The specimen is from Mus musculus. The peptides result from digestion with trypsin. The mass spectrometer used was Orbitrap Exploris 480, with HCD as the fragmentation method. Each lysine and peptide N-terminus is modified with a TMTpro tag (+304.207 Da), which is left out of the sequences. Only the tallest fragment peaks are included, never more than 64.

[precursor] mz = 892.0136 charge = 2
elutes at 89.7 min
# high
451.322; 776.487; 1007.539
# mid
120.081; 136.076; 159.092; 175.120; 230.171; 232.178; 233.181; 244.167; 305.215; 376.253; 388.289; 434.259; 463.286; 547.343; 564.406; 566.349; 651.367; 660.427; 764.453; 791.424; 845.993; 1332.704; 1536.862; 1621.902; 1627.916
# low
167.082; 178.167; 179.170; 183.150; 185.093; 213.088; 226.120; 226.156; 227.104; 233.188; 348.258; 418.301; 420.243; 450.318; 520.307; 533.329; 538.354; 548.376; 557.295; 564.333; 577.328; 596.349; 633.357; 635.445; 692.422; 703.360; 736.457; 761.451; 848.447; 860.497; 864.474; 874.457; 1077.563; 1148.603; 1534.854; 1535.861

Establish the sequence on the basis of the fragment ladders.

For the precursor at m/z 892.0136 in charge state 2+, the neutral mass is 1782.013 Da.

y ions: C-terminus first, starting mass water plus a proton (19.018):
y1 451.322: +432.304 = K(+304.21)
y2 566.349: +115.027 = D
y4 776.487: +210.138 = maybe L/I + P; order not shown
Step from the last y ion to MH+: 1006.53 = an open gap

b series from the N-terminal end, starting value H+ (1.007):
b1 376.253: +375.246 = A with the terminal +304.21
b2 463.286: +87.033 = S
b3 564.333: +101.047 = T
b4 651.367: +87.034 = S
b5 764.453: +113.086 = L/I
b7 1007.539: +243.086 = maybe D + Q, or E + N, or G + W; order not shown
b? 1332.704: +325.165 = an open gap
Whole peptide (MH+, less water) minus the last b ion: 432.31 = K(+304.21)

Sequence with mass gaps: ASTSL[243.086][210.138]DK. Any L could be I.

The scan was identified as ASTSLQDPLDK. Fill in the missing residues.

The gap of 243.086 is QD, calculated 243.086.
The gap of 210.138 is PL, calculated 210.137.
The whole peptide comes to 1782.002 Da, against 1782.013 measured.

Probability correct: 0.99
Annotated peaks:
cleaved tag 305.215
a1 348.258
b1 376.253
y1 451.322
b2 463.286
b3 564.333
y2 566.349
b4-H2O 633.357
b4 651.367
a5 736.457
b5 764.453
y4 776.487
b7 1007.539
b10 1332.704